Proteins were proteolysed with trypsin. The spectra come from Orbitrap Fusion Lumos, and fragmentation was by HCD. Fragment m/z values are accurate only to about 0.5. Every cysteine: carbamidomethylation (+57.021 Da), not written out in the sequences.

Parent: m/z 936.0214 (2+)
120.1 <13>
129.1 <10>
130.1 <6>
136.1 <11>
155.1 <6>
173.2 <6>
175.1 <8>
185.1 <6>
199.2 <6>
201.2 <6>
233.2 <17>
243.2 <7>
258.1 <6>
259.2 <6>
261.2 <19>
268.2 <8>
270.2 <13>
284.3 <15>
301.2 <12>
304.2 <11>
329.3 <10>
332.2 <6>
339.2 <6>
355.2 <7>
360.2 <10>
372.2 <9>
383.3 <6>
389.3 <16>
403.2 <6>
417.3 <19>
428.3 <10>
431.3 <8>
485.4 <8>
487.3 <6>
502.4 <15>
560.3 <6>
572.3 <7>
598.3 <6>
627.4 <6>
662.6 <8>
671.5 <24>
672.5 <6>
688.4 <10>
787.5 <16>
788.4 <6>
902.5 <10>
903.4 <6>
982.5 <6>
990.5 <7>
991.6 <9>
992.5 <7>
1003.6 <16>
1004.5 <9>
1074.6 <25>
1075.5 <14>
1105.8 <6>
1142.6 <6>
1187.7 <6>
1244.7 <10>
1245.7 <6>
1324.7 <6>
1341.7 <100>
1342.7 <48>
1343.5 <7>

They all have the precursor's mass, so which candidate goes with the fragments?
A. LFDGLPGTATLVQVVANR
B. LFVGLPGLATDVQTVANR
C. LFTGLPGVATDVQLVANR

Chosen: B (LFVGLPGLATDVQTVANR). Matching the b and y ions to the spectrum gives 3 for A, 16 for B and 4 for C.

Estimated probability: 99%
Fragment matches: y1 at 175.1; y5 at 560.3; y6 at 688.4; y7 at 787.5; y8 at 902.5; y9 at 1003.6; y10 at 1074.6; y11 at 1187.7; y12 at 1244.7; y13 at 1341.7; y13^2 at 671.5; b2 at 261.2; b4 at 417.3; b6 at 627.4; y13-NH3 at 1324.7; b2-H2O at 243.2; a2 at 233.2; a3 at 332.2; a4 at 389.3; y3 or b3 at 360.2; a5 or y9^2 at 502.4; Imm-F at 120.1; y7 13C at 788.4; y8 13C at 903.4; y9 13C at 1004.5; y10 13C at 1075.5; y12 13C at 1245.7; y13 13C at 1342.7